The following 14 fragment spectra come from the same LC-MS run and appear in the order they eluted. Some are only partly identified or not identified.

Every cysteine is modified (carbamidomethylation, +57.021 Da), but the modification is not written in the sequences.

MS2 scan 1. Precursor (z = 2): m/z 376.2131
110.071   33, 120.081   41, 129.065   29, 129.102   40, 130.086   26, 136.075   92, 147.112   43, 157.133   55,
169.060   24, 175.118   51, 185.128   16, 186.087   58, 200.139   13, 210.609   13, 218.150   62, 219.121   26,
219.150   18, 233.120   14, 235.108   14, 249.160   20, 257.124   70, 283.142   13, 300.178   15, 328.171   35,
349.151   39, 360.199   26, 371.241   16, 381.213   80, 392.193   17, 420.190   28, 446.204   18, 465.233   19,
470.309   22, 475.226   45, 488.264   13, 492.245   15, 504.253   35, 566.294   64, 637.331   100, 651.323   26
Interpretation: no peptide assigned

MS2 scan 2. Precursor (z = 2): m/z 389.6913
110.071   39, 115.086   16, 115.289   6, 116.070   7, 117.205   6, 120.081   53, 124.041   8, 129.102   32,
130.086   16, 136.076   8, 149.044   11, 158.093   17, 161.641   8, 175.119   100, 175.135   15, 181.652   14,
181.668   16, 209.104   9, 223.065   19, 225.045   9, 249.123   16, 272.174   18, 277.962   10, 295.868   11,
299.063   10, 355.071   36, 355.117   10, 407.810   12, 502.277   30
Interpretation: unassigned

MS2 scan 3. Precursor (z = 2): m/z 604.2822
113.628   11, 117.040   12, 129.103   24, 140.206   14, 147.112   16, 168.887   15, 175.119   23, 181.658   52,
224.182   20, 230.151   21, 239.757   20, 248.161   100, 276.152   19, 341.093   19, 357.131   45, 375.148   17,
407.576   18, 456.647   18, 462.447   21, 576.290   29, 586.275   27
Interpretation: not identified

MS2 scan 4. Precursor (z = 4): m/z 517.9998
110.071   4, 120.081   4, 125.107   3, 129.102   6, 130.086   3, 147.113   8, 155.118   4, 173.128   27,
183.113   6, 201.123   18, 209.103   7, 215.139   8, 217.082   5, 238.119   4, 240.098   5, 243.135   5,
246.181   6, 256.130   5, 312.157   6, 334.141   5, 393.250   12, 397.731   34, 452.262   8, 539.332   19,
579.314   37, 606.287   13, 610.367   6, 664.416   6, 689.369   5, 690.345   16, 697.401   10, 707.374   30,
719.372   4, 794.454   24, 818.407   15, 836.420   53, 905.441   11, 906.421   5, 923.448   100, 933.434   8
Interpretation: AHMEEDTGKLTHIGSETGR
Estimated confidence: tentative
Assigned peaks: y6 at 606.287, y7 at 719.372, b2 at 209.103, immonium H at 110.071
Likely also present: LSEQGEFVK/2 at m/z 518.77, with y1 at 147.113, b2 at 201.123, y2 at 246.181, y3 at 393.250, y5 at 579.314, y6 at 707.374, y7 at 836.420, y8 at 923.448

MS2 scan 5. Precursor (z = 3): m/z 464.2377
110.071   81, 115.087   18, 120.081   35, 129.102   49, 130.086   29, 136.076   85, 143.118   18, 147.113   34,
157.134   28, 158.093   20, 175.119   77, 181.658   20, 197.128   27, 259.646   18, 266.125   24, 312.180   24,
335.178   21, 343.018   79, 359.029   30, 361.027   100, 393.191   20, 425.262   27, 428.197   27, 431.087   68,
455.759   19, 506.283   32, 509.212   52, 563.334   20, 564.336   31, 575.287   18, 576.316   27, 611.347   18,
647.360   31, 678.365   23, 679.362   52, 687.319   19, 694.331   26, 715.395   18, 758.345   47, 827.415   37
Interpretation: QLNAHSEWLHR
Estimated confidence: good
PTMs: none
Monoisotopic mass: 1389.6902 Da
Precursor error: +0.8 ppm
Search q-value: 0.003
Assigned peaks: y1 at 175.119, y2 at 312.180, y3 at 425.262, y4 at 611.347, y6 at 827.415, y9^2+ at 575.287, y1-NH3 at 158.093, immonium H at 110.071
Likely also present: HQQDYAALQGMK/3 at m/z 463.89, with y1 at 147.113, b2 at 266.125, y3 at 335.178, b4 at 509.212, y5 at 576.316, y6 at 647.360

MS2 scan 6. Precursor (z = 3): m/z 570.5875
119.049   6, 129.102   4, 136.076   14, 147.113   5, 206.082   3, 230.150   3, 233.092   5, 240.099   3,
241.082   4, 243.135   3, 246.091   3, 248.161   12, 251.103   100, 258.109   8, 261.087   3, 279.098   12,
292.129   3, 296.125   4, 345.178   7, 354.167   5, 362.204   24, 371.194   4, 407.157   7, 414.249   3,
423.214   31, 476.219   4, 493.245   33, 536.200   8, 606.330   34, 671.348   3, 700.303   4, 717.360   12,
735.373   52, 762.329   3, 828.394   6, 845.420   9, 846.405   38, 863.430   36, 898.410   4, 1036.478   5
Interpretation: VSPGCDHCYAMTLAK
Estimated confidence: tentative
Assigned peaks: y1 at 147.113, y13^2+ at 762.329, y1-H2O at 129.102, immonium Y at 136.076
Likely also present: DYQELMNTK/2 at m/z 571.26, with y2 at 248.161, b2 at 279.098, y3 at 362.204, b3 at 407.157, y4 at 493.245, b4 at 536.200, y5 at 606.330, y6 at 735.373, y7 at 863.430

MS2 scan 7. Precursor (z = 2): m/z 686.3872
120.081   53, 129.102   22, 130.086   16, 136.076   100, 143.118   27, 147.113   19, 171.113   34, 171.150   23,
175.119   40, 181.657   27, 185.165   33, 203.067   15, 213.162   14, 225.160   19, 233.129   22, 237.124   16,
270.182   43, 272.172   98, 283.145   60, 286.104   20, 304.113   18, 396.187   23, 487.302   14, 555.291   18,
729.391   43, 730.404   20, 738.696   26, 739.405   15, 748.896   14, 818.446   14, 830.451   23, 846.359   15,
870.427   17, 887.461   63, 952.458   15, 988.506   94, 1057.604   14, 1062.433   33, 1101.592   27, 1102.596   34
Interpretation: AVVITGTPEQLSR at M+1
Estimated confidence: good
PTMs: none
Monoisotopic mass: 1369.7565 Da
Assigned peaks: y1 at 175.119, y6 at 729.391, y8 at 887.461, y9 at 988.506, y10 at 1101.592, b2 at 171.113, b3 at 270.182, y8-NH3 at 870.427, a2 at 143.118, y10 13C at 1102.596

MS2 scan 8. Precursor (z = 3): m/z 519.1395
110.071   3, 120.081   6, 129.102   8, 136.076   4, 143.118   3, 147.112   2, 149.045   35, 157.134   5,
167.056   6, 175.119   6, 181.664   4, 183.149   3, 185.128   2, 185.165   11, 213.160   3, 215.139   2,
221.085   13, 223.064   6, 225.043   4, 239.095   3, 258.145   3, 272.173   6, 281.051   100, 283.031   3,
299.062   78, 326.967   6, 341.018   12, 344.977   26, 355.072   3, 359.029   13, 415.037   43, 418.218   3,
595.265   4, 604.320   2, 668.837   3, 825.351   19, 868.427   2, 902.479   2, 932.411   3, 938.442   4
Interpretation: not identified

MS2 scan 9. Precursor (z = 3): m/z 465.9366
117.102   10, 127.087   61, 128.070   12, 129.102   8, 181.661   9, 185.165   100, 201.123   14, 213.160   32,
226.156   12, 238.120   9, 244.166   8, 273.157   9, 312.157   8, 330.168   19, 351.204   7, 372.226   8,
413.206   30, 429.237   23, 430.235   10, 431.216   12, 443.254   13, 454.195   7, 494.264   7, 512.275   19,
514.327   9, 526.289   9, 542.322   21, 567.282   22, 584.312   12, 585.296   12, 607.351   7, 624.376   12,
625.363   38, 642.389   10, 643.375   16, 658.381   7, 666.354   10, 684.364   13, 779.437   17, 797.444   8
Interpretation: ASPARKPARTNAR
Estimated confidence: tentative
Assigned peaks: b8 at 779.437, b3-H2O at 238.120

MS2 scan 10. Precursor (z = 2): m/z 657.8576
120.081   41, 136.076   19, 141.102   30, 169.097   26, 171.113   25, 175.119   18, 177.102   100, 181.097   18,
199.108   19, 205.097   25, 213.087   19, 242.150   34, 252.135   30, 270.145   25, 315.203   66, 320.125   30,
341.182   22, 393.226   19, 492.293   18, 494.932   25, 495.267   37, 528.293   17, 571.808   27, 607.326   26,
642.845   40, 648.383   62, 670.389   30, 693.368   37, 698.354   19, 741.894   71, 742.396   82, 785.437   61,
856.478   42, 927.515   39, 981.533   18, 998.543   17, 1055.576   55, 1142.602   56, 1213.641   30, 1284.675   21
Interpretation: LGYPVDPAVIDR
Estimated confidence: fair
Assigned peaks: y1 at 175.119, y6 at 670.389, y9 at 981.533, b2 at 171.113, immonium Y at 136.076
Likely also present: GFDPAPTAASGAAAHGVAVFR/3 at m/z 657.33, with b2 at 205.097, b3 at 320.125, y4 at 492.293, y6 at 648.383, y7 at 785.437, y8 at 856.478, y9 at 927.515, y11 at 1055.576, y12 at 1142.602, y13 at 1213.641, y14 at 1284.675

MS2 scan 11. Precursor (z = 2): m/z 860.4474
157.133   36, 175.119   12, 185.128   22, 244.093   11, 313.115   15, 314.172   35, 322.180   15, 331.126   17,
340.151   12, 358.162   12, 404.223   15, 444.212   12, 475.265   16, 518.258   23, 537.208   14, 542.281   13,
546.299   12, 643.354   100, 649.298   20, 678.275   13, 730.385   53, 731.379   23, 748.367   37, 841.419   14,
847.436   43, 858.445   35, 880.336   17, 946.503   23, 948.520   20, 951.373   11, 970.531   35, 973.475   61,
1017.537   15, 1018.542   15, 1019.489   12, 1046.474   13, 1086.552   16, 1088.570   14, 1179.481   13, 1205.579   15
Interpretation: unidentified
Several fragments fit a peptide of similar m/z: GDGTITAGSASQISDGAAAVVVMNQEK/3 at m/z 859.75, with b4 at 331.126, b5 at 444.212, y4 at 518.258, y5 at 649.298, y6 at 748.367, y7 at 847.436, y8 at 946.503, y9 at 1017.537, b12 at 1046.474, y10 at 1088.570

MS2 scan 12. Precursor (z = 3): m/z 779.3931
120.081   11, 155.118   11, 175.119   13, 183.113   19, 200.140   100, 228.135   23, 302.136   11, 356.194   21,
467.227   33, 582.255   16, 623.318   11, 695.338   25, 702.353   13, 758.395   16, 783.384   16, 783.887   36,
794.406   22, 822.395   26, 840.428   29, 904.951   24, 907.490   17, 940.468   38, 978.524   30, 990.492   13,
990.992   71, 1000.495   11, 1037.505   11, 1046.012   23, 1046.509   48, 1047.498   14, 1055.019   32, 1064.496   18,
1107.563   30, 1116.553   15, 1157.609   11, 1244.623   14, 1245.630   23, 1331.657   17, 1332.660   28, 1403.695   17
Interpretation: no peptide assigned
Several fragments fit a peptide of similar m/z: NLQTAEIYASHEALVLDYER/3 at m/z 779.06, with y1 at 175.119, b2 at 228.135, b3 at 356.194, y3 at 467.227, y4 at 582.255, y5 at 695.338, y6 at 794.406, y7 at 907.490, y8 at 978.524, y9 at 1107.563, y10 at 1244.623, y11 at 1331.657

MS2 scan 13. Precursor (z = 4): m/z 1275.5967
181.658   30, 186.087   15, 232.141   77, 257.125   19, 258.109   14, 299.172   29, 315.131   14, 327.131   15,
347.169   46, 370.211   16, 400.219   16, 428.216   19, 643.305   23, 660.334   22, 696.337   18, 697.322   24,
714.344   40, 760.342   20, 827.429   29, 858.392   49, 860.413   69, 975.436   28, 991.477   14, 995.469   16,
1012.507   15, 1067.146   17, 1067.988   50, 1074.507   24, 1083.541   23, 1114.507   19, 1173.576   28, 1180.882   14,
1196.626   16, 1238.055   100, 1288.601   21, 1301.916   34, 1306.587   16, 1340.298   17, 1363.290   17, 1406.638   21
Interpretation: unidentified

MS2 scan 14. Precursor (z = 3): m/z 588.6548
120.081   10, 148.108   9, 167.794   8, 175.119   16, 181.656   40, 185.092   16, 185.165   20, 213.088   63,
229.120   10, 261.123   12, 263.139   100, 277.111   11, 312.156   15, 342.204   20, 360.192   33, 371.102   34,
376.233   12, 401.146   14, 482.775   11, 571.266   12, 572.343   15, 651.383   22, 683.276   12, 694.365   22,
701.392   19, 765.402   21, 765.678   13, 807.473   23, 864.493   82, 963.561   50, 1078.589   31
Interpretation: no peptide assigned

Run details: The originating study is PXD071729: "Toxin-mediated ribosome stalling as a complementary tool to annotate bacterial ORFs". Sample species: Mycobacterium tuberculosis H37Rv. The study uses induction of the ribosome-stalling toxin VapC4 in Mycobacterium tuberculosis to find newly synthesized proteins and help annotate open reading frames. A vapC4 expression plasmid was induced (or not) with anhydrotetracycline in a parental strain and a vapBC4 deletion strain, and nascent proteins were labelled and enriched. The digest was prepared with trypsin. For these measurements the instrument was Orbitrap Eclipse.